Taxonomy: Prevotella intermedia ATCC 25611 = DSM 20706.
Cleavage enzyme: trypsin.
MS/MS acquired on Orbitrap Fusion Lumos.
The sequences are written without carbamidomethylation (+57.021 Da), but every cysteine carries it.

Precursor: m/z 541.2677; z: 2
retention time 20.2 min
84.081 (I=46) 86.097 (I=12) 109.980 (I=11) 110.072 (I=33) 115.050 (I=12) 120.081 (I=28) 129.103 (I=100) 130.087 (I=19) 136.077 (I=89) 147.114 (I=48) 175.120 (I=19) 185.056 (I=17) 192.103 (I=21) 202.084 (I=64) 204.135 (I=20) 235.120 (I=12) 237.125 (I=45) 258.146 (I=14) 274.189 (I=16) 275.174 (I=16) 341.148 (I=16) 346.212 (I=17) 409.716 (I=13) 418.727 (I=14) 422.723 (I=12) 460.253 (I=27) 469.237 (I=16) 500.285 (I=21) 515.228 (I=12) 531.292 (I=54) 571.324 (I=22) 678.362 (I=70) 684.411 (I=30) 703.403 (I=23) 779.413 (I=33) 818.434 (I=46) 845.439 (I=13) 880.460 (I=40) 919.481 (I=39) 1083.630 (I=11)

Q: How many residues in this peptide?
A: Number of residues: 10.

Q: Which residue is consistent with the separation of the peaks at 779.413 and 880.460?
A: The spacing of 101.047 matches threonine (T), whose residue mass is 101.048.

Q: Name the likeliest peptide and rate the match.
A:
1. SNTTFANAQK (confidence 99%)

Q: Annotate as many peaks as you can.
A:
  84.081 Imm-K-NH3
  120.081 Imm-F
  129.103 y1-H2O
  130.087 y1-NH3
  147.114 y1
  185.056 b2-NH3
  202.084 b2
  258.146 y2-NH3
  275.174 y2
  346.212 y3
  460.253 y4
  531.292 y5
  678.362 y6
  779.413 y7
  880.460 y8

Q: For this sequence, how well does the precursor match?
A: Theoretical m/z = 541.2673, thus error = +0.8 ppm.

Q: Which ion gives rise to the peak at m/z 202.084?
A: The ion b2 accounts for m/z 202.084: the first 2 residues (SN), charge 1+.

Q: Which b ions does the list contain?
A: b2.

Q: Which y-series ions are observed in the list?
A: y1, y2, y3, y4, y5, y6, y7 and y8.